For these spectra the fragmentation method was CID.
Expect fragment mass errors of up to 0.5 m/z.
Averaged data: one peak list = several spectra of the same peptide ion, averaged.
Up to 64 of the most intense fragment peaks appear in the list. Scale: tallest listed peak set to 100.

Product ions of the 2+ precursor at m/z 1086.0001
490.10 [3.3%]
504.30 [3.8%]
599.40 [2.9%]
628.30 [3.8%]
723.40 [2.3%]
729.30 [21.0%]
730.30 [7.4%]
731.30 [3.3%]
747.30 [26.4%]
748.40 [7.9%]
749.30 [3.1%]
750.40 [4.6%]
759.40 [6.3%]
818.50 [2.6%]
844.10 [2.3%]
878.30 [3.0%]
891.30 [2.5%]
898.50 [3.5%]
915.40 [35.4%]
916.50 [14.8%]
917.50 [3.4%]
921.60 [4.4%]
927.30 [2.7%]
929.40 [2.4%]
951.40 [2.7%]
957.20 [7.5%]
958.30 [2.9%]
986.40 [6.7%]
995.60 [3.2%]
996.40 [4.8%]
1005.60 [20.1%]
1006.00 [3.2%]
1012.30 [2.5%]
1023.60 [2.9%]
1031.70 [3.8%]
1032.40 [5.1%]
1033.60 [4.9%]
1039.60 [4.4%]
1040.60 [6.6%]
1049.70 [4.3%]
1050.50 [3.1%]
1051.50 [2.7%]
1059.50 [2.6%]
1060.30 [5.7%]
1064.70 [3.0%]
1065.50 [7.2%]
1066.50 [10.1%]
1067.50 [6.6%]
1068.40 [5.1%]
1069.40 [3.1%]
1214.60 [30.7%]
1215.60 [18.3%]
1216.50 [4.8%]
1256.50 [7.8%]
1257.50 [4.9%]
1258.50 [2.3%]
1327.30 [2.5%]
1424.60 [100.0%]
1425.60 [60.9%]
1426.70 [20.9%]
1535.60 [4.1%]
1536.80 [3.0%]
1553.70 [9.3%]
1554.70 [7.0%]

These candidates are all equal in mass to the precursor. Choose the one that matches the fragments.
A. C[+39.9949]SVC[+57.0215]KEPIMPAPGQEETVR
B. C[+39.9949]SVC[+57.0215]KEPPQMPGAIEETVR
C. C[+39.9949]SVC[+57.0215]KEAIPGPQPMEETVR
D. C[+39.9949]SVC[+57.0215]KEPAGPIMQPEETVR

A, C[+39.9949]SVC[+57.0215]KEPIMPAPGQEETVR.

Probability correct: 99%
Identified fragments:
  490.10 b4
  504.30 y4
  729.30 b6-18
  747.30 b6
  748.40 b6 M+1
  818.50 y7
  915.40 y8
  916.50 y8 M+1
  929.40 a8
  986.40 y9
  1005.60 y18-18^2
  1065.50 y10-18
  1066.50 y10-17
  1067.50 y10-17 M+1
  1214.60 y11
  1215.60 y11 M+1
  1256.50 b11
  1257.50 b11 M+1
  1424.60 y13
  1425.60 y13 M+1
  1553.70 y14
  1554.70 y14 M+1